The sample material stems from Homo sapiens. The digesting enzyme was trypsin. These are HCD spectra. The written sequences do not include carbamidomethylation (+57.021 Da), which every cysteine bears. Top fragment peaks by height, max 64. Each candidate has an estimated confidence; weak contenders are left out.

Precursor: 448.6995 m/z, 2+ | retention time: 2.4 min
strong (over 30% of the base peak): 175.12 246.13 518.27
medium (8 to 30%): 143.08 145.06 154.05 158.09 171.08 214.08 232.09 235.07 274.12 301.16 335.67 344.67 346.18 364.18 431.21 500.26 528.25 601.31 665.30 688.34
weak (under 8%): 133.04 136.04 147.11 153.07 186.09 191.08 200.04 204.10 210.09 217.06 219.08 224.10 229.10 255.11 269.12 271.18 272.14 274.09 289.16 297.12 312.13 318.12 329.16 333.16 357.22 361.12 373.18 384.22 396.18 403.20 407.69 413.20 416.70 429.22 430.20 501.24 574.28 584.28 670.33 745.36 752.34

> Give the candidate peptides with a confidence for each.
SGSM[+15.9949]ATGNR - near certain, 99%

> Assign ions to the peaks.
175.12 (y1), 289.16 (y2), 346.18 (y3), 518.27 (y5), 665.30 (y6), 333.16 (y6²⁺), 752.34 (y7), 145.06 (b2), 232.09 (b3), 158.09 (y1-NH3), 272.14 (y2-NH3), 329.16 (y3-NH3), 429.22 (y4-H2O), 430.20 (y4-NH3), 500.26 (y5-H2O), 501.24 (y5-NH3), 601.31 (y6-CH4SO), 301.16 (y6-CH4SO²⁺), 688.34 (y7-CH4SO), 745.36 (y8-CH4SO), 396.18 (y8-H2O²⁺), 214.08 (b3-H2O), 361.12 (b4-H2O), 204.10 (a3), 416.70 (precursor-CH4SO²⁺), 191.08 (internal M[+15.9949]A-CO), 217.06 (internal SM[+15.9949]-H2O), 219.08 (internal M[+15.9949]A), 235.07 (internal SM[+15.9949])

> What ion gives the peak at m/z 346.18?
The peak at m/z 346.18 belongs to y3, i.e. the last 3 residues (GNR), charge 1+.

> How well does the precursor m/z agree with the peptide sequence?
Theory gives m/z 448.6982; the error is then +3.0 ppm.